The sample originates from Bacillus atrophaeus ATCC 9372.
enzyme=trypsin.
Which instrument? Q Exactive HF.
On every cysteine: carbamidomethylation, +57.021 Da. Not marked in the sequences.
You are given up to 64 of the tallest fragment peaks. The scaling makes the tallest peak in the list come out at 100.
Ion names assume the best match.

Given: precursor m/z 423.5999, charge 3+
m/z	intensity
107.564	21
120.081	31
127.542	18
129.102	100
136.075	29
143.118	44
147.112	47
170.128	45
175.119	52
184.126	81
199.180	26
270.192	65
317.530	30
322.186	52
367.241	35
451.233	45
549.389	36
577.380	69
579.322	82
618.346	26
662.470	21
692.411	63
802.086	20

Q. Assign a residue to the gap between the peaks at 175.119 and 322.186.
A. The observed gap, 147.067, agrees with the residue mass of phenylalanine (F), 147.068.

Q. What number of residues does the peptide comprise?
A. Peptide length = 10 residues.

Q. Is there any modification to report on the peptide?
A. No, none.

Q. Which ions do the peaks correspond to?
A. y1 +R 175.119, y2 +F 322.186, y3 +E 451.233, y4 +K 579.322, y5 +L 692.411, b2 +RL 270.192, b3 +P 367.241, b3^2 184.126, b5 +PL 577.380, a5 549.389, imm. F 120.081

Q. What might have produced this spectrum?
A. RLPPLLKEFR (0.99)